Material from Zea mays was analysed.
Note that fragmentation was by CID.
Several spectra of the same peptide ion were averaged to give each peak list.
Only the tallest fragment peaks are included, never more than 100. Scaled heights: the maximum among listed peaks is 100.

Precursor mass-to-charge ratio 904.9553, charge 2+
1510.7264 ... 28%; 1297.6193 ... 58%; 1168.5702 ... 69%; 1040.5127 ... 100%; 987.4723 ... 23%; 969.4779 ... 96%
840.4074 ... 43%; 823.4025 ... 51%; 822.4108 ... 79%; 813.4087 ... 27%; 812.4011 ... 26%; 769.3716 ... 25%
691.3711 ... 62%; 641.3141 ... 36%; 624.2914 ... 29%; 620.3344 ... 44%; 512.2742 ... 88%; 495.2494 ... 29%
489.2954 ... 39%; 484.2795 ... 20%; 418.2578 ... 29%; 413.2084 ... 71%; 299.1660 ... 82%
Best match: NAINVEQAFMAMAASIK
Match probability: 99%
Other contenders: n/a
Mods: none; Formula: C78H129N21O24S2; Calculated mass: 1807.8961 Da; Matched intensity: 98%; Cleavages seen: 12 of 16; Residues the ladder does not order: N1-A2, A14-K17
Peaks accounted for:
mz,ion
299.1660,b3
413.2084,b4
418.2578,y4
484.2795,a5
489.2954,y5
495.2494,b5-NH3
512.2742,b5
620.3344,y6
624.2914,b6-NH3
641.3141,b6
691.3711,y7
769.3716,b7
812.4011,y15++
822.4108,y8
823.4025,y8 isotope
840.4074,b8
969.4779,y9
987.4723,b9
1040.5127,y10
1168.5702,y11
1297.6193,y12
1510.7264,y14